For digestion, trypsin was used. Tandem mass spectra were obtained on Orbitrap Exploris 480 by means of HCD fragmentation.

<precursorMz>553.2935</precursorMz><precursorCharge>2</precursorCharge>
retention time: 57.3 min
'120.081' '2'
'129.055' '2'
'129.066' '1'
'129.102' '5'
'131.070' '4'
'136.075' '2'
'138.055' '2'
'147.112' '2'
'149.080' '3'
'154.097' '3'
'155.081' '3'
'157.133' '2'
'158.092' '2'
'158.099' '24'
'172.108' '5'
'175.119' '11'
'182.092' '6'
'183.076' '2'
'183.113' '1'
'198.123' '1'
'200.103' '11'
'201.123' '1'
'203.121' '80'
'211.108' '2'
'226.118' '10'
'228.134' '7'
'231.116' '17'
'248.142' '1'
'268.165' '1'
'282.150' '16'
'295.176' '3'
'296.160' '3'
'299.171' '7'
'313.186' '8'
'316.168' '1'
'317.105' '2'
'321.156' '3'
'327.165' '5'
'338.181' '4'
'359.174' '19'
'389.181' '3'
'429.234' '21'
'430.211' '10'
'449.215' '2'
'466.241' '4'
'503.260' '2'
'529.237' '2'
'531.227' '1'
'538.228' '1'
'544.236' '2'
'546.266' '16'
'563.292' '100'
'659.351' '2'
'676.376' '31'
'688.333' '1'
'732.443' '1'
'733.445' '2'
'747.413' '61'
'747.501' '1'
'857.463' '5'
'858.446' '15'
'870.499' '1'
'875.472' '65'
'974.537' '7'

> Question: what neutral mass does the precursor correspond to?
It comes to 1104.572 Da, via (m/z − 1.00728) × 2.

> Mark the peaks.
175.119 [y1], 338.181 [y2], 466.241 [y3], 563.292 [y4], 282.150 [y4^2+], 676.376 [y5], 747.413 [y6], 875.472 [y7], 974.537 [y8], 231.116 [b2], 359.174 [b3], 430.211 [b4], 158.092 [y1-NH3], 321.156 [y2-NH3], 449.215 [y3-NH3], 546.266 [y4-NH3], 659.351 [y5-NH3], 858.446 [y7-NH3], 203.121 [a2], 172.108 [int QA-CO], 198.123 [int PQ-CO], 200.103 [int QA], 226.118 [int PQ], 228.134 [int VQ], 299.171 [int VQA], 313.186 [int QAL], 389.181 [int PQY], 136.075 [imm. Y]

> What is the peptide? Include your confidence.
MVQALPQYR (99%)

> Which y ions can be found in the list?
y1, y2, y3, y4, y5, y6, y7 and y8.

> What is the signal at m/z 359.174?
m/z 359.174 is b3: the first 3 residues (MVQ), charge 1+.

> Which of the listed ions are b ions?
b2, b3 and b4.

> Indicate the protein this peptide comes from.
SM/Sec1-family protein (AXG93_4831s1540, A0A176WAF1), residues 363 to 371; the same sequence is also encoded elsewhere (other genes: 1).